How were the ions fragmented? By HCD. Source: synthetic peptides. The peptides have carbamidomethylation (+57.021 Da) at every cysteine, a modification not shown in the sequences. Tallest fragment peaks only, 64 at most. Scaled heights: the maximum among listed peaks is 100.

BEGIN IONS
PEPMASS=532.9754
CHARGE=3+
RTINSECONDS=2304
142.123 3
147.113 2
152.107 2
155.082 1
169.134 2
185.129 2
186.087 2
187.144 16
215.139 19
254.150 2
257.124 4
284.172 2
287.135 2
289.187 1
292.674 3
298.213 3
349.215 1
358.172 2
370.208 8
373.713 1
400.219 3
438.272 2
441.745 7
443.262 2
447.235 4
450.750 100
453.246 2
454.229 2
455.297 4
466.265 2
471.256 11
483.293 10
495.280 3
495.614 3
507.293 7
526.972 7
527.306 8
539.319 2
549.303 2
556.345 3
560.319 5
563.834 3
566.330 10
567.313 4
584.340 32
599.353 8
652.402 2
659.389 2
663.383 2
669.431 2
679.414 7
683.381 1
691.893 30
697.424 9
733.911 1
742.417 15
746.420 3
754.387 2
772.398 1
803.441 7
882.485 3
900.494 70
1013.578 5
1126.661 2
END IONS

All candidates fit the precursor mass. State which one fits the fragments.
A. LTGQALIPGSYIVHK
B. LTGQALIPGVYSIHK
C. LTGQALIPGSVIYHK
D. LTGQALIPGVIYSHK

Candidate C: LTGQALIPGSVIYHK.

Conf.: very high
Peak identities: y8++ 450.750 | y8 900.494 | b6 584.340 | y13++ 691.893 | b2 215.139 | a2 187.144 | y14++ 742.417 | b5 471.256 | b6-H2O 566.330 | b7 697.424 | y11++ 599.353 | int(GQAL) 370.208 | p-H2O+++ 13C 527.306 | b7-H2O 679.414 | y9++ 507.293 | y7 803.441 | y8-H2O++ 441.745 | p-H2O+++ 526.972 | y9 1013.578 | y4 560.319 | b6-NH3 567.313 | int(GQA) 257.124 | y3 447.235 | a6 556.345 | y10++ 563.834 | int(ALI) 298.213 | y6 746.420 | b4 400.219 | y14+++ 13C 495.614 | y8-H2O 882.485 | y14+++ 495.280 | int(GQ) 186.087 | b5-H2O 453.246 | y12++ 663.383 | int(TGQ) 287.135 | int(AL) 185.129 | b3-H2O 254.150 | y2 284.172 | y10 1126.661 | int(TGQA) 358.172 | a7 669.431 | a5 443.262 | y1 147.113 | y5 659.389 | b5-NH3 454.229 | int(PG) 155.082 | y14-NH3++ 733.911 | y13-NH3++ 683.381 | y6++ 373.713